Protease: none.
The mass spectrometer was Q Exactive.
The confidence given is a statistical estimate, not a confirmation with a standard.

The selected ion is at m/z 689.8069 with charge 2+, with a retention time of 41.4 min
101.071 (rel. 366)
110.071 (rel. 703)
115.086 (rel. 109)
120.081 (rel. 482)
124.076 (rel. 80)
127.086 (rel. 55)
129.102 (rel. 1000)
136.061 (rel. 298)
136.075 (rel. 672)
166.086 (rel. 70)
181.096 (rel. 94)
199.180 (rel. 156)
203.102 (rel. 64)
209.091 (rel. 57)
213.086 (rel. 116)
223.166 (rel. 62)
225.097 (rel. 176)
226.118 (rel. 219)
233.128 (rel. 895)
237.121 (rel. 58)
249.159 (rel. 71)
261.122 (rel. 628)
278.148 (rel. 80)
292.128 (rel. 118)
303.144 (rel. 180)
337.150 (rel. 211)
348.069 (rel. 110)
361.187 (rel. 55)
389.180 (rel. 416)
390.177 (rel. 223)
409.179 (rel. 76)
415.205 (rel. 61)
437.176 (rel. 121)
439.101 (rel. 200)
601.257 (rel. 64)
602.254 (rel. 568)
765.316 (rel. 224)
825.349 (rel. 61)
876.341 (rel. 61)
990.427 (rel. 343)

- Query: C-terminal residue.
  Residue: phenylalanine (F).

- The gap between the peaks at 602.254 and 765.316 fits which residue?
  Gap: 163.062 | Match: tyrosine (Y) | Residue mass: 163.063

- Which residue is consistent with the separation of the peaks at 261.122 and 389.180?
  They sit 128.058 apart, and that matches glutamine (Q) (residue mass 128.059).

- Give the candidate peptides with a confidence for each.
  PYQPQYPDSHF
Estimated confidence: near certain

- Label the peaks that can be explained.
  166.09: y1; 303.14: y2; 390.18: y3; 602.25: y5; 765.32: y6; 990.43: y8; 261.12: b2; 389.18: b3; 876.34: y7-17; 233.13: a2; 361.19: a3; 213.09: int. PD; 225.10: int. SH; 226.12: int. QP; 292.13: int. YQ; 437.18: int. PDSH; 601.26: int. PQYPD; 101.07: Q immonium; 110.07: H immonium; 120.08: F immonium; 136.08: Y immonium

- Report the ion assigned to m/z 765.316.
  The peak at m/z 765.316 is y6: the last 6 residues (YPDSHF), charge 1+.

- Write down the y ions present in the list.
  y1, y2, y3, y5, y6 and y8.